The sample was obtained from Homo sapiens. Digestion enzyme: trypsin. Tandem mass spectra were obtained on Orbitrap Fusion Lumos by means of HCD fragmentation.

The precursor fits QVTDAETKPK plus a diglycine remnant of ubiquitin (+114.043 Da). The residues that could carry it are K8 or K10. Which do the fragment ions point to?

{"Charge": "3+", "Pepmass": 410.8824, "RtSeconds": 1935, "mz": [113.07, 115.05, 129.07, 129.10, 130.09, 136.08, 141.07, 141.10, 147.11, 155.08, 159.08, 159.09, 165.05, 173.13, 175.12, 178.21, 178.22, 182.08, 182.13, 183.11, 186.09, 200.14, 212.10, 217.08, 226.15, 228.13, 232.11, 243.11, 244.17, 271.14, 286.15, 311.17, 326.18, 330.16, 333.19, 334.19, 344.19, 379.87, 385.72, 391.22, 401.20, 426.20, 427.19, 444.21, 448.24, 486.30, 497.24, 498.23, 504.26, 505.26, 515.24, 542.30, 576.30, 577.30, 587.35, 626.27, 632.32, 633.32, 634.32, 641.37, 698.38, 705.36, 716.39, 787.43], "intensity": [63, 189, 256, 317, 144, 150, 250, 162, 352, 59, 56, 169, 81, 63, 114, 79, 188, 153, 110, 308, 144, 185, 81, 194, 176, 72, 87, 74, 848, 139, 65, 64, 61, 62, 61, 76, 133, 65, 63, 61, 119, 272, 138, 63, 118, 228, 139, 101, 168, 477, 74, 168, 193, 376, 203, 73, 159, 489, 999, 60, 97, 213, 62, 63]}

When tested against y1 at 147.11 and y2 at 244.17, the placement at K8 holds and the placement at K10 does not. The modified residue is K8: QVTDAETK(gg)PK.

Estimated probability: 0.99
Annotation: 147.11 is y1, 244.17 is y2, 486.30 is y3, 587.35 is y4, 716.39 is y5, 787.43 is y6, 228.13 is b2, 444.21 is b4, 515.24 is b5, 129.10 is y1-H2O, 130.09 is y1-NH3, 226.15 is y2-H2O, 698.38 is y5-H2O, 311.17 is b3-H2O, 426.20 is b4-H2O, 497.24 is b5-H2O, 626.27 is b6-H2O, 200.14 is a2